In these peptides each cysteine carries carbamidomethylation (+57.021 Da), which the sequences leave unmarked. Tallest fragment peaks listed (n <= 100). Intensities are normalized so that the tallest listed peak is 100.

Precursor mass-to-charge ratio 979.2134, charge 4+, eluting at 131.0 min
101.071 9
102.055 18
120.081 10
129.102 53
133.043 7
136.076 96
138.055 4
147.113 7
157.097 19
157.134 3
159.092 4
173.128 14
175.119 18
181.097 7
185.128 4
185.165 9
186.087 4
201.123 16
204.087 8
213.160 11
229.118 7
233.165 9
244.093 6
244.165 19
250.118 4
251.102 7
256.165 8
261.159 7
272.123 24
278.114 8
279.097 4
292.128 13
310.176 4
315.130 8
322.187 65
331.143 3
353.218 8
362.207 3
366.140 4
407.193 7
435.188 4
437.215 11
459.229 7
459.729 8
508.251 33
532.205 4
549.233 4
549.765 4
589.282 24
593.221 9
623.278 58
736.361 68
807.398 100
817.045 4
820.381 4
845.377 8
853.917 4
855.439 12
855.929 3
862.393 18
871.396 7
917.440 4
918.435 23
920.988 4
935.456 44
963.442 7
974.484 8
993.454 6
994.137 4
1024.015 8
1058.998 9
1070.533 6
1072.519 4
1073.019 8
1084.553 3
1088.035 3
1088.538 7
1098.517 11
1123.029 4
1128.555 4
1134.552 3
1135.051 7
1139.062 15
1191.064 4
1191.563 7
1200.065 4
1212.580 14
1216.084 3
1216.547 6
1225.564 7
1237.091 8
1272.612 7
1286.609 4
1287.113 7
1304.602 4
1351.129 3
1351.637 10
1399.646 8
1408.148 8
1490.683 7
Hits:
1. GVDYNAEIPFEKKPALGFYDTSEENYQALDADFR isolated at M+1, 90%
Intensity explained: 71%
Cleavages seen: 17 of 33
Protein's organism: Homo sapiens
Order not fixed by the main ion series: G1-V2, A6-I8, P9-Y19, D20-E23
Peaks accounted for: 101.071 -> imm. Q; 102.055 -> imm. E; 120.081 -> imm. F; 129.102 -> a2; 136.076 -> imm. Y; 157.097 -> b2; 157.134 -> int. AL-CO; 175.119 -> y1; 185.128 -> int. AL; 186.087 -> int. NA; 201.123 -> int. LD-CO; 229.118 -> int. LD; 244.093 -> int. EN; 250.118 -> int. YN-CO; 251.102 -> int. DY-CO; 272.123 -> b3; 278.114 -> int. YN; 279.097 -> int. DY; 292.128 -> int. YQ; 315.130 -> int. NAE; 322.187 -> y2; 407.193 -> a4; 435.188 -> b4; 437.215 -> y3; 459.229 -> y8-H2O^2; 459.729 -> y8-H2O^2 isotope; 508.251 -> y4; 532.205 -> b5-NH3; 549.233 -> b5; 549.765 -> y9^2; 623.278 -> y5; 736.361 -> y6; 807.398 -> y7; 845.377 -> b8-NH3; 862.393 -> b8; 917.440 -> y8-H2O; 918.435 -> y8-NH3; 935.456 -> y8; 993.454 -> b26^3; 1070.533 -> b19^2; 1098.517 -> y9; 1212.580 -> y10; 1286.609 -> b23^2; 1287.113 -> b23^2 isotope; 1351.129 -> b24^2; 1351.637 -> b24^2 isotope; 1399.646 -> b25-NH3^2; 1408.148 -> b25^2

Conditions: Sample species: Homo sapiens. Sample conditions: method: strong cation exchange fractionation; extract: strong cation exchange peptide fraction; fraction: SCX fraction 5. Digestion protease: trypsin. The spectra were recorded with HCD fragmentation.